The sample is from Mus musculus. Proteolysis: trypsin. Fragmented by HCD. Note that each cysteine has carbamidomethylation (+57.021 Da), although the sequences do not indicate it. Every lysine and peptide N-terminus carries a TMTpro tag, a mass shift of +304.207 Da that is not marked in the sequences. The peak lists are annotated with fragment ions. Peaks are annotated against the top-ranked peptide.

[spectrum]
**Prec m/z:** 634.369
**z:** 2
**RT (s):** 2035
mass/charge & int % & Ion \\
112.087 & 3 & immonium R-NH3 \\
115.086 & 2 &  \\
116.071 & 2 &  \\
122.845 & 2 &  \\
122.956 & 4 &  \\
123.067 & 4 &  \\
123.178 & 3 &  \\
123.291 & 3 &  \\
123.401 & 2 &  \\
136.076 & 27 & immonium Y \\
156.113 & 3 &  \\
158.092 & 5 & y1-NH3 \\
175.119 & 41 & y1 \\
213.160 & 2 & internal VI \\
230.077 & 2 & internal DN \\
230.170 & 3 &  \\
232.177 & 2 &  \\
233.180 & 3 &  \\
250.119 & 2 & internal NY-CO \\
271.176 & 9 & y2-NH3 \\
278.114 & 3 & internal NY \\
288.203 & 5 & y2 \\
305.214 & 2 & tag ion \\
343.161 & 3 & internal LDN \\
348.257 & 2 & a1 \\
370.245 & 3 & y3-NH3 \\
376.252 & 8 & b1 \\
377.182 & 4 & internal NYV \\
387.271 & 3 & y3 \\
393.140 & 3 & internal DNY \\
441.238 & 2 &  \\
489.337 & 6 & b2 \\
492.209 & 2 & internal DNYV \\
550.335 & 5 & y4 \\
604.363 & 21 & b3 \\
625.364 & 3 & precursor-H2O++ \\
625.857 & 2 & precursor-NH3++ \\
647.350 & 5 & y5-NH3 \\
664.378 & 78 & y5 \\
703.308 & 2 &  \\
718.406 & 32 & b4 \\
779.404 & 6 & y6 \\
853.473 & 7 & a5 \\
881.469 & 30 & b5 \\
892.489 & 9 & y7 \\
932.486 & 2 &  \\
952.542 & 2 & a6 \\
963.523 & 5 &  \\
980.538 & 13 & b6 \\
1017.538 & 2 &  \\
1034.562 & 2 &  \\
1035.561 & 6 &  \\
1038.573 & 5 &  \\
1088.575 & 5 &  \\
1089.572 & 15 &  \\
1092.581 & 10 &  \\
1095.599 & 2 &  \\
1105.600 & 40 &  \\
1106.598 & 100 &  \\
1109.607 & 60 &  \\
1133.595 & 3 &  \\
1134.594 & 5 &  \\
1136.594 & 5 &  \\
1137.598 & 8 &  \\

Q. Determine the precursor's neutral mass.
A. Result 1266.723 Da; calc: (m/z − 1.00728) × 2.

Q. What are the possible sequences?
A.
  ALDNYVIR: 99%

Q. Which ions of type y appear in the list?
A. y1, y2, y3, y4, y5, y6 and y7.